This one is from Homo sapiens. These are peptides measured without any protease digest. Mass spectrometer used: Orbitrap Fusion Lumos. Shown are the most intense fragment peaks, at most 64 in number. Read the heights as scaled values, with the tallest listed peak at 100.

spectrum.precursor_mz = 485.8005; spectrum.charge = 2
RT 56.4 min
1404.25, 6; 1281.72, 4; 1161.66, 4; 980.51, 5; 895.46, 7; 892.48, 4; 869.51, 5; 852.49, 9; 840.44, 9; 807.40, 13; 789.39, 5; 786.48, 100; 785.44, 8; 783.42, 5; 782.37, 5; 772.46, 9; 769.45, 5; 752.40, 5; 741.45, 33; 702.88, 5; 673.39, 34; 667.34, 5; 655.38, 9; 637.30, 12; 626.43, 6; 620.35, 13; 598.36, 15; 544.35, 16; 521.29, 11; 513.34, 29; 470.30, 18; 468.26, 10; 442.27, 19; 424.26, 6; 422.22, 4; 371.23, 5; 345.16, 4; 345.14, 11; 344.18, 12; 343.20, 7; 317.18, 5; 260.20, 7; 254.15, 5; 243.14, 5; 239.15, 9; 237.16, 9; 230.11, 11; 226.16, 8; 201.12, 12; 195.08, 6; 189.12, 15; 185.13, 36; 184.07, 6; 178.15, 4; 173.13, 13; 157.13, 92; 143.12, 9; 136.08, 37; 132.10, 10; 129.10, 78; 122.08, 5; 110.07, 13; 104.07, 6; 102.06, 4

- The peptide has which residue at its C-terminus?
  That is leucine or isoleucine (L/I).

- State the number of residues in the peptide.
  The peptide is 9 residues long.

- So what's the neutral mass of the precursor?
  The expression (m/z − 1.00728) × 2 evaluates to 969.586 Da.

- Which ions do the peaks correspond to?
  * 786.48 = y7
* 157.13 = a2
* 185.13 = b2
* 673.39 = y6
* 470.30 = int LEKV
* 544.35 = y5
* 189.12 = y2
* 132.10 = y1
* 655.38 = y6-H2O
* 317.18 = y3
* 769.45 = y7-NH3
* 371.23 = int LEK
* 102.06 = imm E

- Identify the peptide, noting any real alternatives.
  AILEKVQGL
Confidence: secure